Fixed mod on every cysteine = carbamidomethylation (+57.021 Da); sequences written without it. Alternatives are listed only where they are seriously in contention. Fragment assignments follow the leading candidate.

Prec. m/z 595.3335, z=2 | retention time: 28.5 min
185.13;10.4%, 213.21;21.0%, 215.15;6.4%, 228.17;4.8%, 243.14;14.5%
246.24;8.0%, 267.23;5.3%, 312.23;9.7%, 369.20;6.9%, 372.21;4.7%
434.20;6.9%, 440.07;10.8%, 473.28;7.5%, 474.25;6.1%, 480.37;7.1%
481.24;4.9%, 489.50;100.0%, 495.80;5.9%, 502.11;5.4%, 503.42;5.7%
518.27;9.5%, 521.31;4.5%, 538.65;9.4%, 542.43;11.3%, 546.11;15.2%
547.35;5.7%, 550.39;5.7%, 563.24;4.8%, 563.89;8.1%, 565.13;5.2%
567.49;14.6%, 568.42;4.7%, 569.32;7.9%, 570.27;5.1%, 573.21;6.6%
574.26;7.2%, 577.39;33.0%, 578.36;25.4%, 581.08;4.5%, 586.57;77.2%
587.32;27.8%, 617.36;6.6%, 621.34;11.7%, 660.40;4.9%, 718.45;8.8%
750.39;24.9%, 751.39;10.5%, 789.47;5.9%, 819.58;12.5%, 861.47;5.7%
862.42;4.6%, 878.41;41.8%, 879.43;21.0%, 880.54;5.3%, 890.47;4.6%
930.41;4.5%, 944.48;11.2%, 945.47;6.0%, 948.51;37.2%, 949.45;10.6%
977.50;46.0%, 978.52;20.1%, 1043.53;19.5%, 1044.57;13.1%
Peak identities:
y2	246.24
y4	474.25
y5	621.34
y6	750.39
y7	878.41
y8	977.50
y8 2+	489.50
y9 2+	546.11
b2	213.21
b3	312.23
b5	569.32
b8	944.48
b9	1043.53
y2-H2O	228.17
y7-NH3	861.47
a2	185.13
precursor-H2O 2+	586.57
y6 M+1	751.39
y7 M+1	879.43
b8 M+1	945.47
y8 M+1	978.52
b9 M+1	1044.57
Likeliest peptide: VLVQEM(+15.99)EVVK
Match confidence: confident
Other possibilities: n/a
Formula: C52H92N12O17S | Monoisotopic mass: 1188.6424 Da | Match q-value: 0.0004 | Termini: one end was not made by the enzyme | Order not shown by the fragments: E7-V8

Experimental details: Sample details: run type: standard; material: synthetic tryptic peptide pool. Acquired on Orbitrap Fusion ETD with CID. Fragments were measured at unit resolution, so match them within 0.5 m/z. The peptides are synthetic standards.